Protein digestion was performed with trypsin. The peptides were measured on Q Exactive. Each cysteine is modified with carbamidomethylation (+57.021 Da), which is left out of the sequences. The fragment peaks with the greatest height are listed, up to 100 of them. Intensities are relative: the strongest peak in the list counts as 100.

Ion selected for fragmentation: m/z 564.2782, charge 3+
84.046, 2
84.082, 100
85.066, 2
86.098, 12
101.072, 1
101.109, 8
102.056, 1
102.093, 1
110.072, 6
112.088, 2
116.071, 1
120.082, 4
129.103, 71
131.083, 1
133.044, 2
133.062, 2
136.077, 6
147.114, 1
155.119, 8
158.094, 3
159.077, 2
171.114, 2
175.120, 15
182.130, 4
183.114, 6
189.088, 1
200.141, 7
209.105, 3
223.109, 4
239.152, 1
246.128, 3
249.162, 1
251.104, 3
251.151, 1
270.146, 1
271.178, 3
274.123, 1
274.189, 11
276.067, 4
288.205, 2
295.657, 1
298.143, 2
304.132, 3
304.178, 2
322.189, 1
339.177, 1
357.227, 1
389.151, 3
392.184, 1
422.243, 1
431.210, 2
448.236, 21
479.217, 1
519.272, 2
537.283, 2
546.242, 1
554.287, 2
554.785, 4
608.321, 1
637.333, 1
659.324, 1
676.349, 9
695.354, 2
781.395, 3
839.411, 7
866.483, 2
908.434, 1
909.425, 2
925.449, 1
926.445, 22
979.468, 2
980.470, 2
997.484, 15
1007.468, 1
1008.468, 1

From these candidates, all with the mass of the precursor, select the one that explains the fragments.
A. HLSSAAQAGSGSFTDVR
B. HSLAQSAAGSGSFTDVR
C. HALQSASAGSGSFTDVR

Option: C; peptide: HALQSASAGSGSFTDVR. b and y ions that find a matching peak: 7 for A, 7 for B and 10 for C.

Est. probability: 99%
Peak labels: immonium Q-NH3 (84.046) | immonium L/I (86.098) | immonium Q (101.072) | immonium H (110.072) | immonium R-NH3 (112.088) | immonium F (120.082) | y1-NH3 (158.094) | y1 (175.120) | b2 (209.105) | y2 (274.189) | b6-H2O^2 (295.657) | b3-H2O (304.178) | b3 (322.189) | b7-H2O^2 (339.177) | b5-H2O (519.272) | b5 (537.283) | b6 (608.321) | y5 (637.333) | b7 (695.354) | y7 (781.395) | y9 (925.449) | y10-NH3 (979.468) | y10-NH3+i (980.470)